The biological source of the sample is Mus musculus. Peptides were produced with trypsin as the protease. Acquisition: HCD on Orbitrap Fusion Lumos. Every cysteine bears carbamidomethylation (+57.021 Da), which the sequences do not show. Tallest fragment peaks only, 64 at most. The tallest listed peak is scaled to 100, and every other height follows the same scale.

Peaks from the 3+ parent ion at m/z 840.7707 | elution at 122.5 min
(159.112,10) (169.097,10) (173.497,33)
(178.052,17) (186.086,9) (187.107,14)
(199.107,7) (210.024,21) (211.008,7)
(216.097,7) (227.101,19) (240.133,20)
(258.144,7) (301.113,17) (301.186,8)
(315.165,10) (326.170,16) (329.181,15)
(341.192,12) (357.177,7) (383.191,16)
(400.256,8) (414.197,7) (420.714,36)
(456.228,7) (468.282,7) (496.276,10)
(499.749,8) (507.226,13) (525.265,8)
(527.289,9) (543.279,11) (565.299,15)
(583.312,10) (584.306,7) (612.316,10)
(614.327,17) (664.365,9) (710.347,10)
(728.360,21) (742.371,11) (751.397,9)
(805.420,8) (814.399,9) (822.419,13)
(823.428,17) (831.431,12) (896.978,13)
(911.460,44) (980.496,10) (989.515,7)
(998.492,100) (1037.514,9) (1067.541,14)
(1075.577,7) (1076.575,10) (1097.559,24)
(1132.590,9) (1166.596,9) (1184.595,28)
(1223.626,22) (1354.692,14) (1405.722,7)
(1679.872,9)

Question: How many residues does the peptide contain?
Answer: It contains 26 residues.

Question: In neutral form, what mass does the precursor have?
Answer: Neutral mass: 2519.290 Da; formula: (m/z − 1.00728) × 3.

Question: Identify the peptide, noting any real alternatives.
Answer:
- VSAGLDGQIPEVGLSVSAPESSVGHK (99%)

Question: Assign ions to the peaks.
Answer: a2 159.112 | b2-H2O 169.097 | GQ internal 186.086 | b2 187.107 | PE-CO internal 199.107 | SAG internal 216.097 | PE internal 227.101 | b3-H2O 240.133 | b3 258.144 | DGQ internal 301.113 | b4 315.165 | PEV internal 326.170 | SAGL internal 329.181 | y3 341.192 | AGLD internal 357.177 | PEVG internal 383.191 | LDGQ internal 414.197 | y8²⁺ 420.714 | y9²⁺ 456.228 | PEVGL internal 496.276 | y10²⁺ 499.749 | b6-H2O 525.265 | y5 527.289 | b6 543.279 | PEVGLS internal 583.312 | y6 614.327 | b8-H2O 710.347 | b8 728.360 | y8-H2O 822.419 | b9-H2O 823.428 | y17-H2O²⁺ 831.431 | y18²⁺ 896.978 | y9 911.460 | y10-H2O 980.496 | y20²⁺ 989.515 | y10 998.492 | b11 1067.541 | y11 1097.559 | b12 1166.596 | y12 1184.595 | b13 1223.626 | y14 1354.692 | b15-H2O 1405.722 | y17 1679.872

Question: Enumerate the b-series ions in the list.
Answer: b2, b3, b4, b6, b8, b11, b12 and b13.

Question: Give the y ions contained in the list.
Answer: y3, y5, y6, y8, y9, y10, y11, y12, y14, y17, y18 and y20.